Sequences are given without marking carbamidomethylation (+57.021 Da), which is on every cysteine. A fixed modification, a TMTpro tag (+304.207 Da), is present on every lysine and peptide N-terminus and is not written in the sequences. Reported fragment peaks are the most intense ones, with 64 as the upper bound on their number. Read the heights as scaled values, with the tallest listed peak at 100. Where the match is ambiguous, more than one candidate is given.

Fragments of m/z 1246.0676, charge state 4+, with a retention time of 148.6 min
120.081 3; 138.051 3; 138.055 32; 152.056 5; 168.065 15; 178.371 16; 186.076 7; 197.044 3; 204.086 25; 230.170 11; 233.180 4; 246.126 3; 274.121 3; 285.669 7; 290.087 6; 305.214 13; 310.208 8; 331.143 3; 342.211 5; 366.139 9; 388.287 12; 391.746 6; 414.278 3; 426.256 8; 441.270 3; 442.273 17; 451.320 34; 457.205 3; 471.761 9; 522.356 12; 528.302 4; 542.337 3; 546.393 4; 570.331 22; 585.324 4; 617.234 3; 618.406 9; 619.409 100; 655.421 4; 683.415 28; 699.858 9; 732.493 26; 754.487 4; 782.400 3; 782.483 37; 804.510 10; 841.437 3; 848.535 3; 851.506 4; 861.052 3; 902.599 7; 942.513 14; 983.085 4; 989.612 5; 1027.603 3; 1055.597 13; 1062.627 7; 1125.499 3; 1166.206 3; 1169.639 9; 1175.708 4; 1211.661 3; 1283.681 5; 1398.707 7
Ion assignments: 451.320 [y1 +K] | 522.356 [y2 +A] | 619.409 [y3 +P] | 310.208 [y3++] | 732.493 [y4 +L] | 902.599 [y6 +GI] | 1062.627 [y7 +C] | 1175.708 [y8 +L] | 804.510 [y9++ +K] | 861.052 [y10++ +I] | 983.085 [y12++ +DE] | 442.273 [b1 +H] | 570.331 [b2 +Q] | 285.669 [b2++] | 683.415 [b3 +I] | 342.211 [b3++] | 782.483 [b4 +V] | 391.746 [b4++] | 942.513 [b5 +C] | 471.761 [b5++] | 1055.597 [b6 +I] | 528.302 [b6++] | 1169.639 [b7 +N] | 585.324 [b7++] | 1283.681 [b8 +N] | 1398.707 [b9 +D] | 699.858 [b9++] | 414.278 [a1] | 542.337 [a2] | 655.421 [a3] | 754.487 [a4] | 1027.603 [a6] | 246.126 [int CI-CO] | 274.121 [int CI] | 331.143 [int LCG] | 457.205 [int INND] | 546.393 [int IK] | 305.214 [cleaved tag]
Candidate: HQIVCINNDLS[Phospho]EEES[Phospho]DDES[Phospho]EEDEIKLCGILPAK
ID confidence: probable
Modified residues: phosphorylation on S11, phosphorylation on S15 and phosphorylation on S19
Elemental formula: C182[13C]21H332N45[15N]6O82P3S2
Bond coverage: 19 of 32
Measured neutral mass: 4980.241 Da
Residues the ladder does not order: L10-E21, D22-E23, G28-I29

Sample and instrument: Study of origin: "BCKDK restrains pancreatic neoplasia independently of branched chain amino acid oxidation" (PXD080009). The material is from Mus musculus. The sample: material: pancreas tissue; extract: phosphopeptide enrichment (Fe-NTA). Enzymatic digestion was performed using trypsin. How were the spectra acquired? On Orbitrap Fusion Lumos, using HCD.